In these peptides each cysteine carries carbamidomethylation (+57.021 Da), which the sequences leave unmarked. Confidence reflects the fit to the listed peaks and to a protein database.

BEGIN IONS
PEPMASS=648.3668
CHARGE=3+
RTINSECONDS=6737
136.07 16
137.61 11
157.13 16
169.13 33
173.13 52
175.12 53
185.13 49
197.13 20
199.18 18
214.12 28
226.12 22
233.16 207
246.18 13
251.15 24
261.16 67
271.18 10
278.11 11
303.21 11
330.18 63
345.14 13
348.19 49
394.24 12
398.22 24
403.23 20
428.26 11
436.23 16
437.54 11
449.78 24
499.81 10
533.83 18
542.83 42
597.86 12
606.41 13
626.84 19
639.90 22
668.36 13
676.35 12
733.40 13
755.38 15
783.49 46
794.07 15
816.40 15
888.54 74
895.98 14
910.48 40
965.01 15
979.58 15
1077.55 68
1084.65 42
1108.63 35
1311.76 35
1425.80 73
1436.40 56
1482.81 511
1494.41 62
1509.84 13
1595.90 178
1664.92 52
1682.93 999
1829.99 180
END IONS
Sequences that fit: {"LFSIGNSVEGRPLWVLR": "99%"}
Formula: C90H143N25O23
Monoisotopic mass: 1942.0789 Da
Precursor error: -0.2 ppm
Share of listed intensity explained: 71%
Protein match: Carboxypeptidase D (Cpd, Q9JHW1)
Position in protein: 87-103
Neutral mass: 1942.079 Da
Order taken from the database: S7-R11, P12-L16
Fragment matches: y1 at 175.12, a2 at 233.16, b2 at 261.16, y2-NH3 at 271.18, b3-H2O at 330.18, b3 at 348.19, y13-NH3++ at 733.40, y6 at 783.49, y8-NH3 at 979.58, y9-NH3 at 1108.63, y11 at 1311.76, y12 at 1425.80, y13 at 1482.81, y14 at 1595.90, y15-H2O at 1664.92, y15 at 1682.93, y16 at 1829.99

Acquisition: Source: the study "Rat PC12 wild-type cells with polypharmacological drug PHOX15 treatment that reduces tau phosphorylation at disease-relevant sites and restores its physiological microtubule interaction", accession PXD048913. The sample was obtained from Rattus norvegicus. The protease here was trypsin. Data acquired on Q Exactive.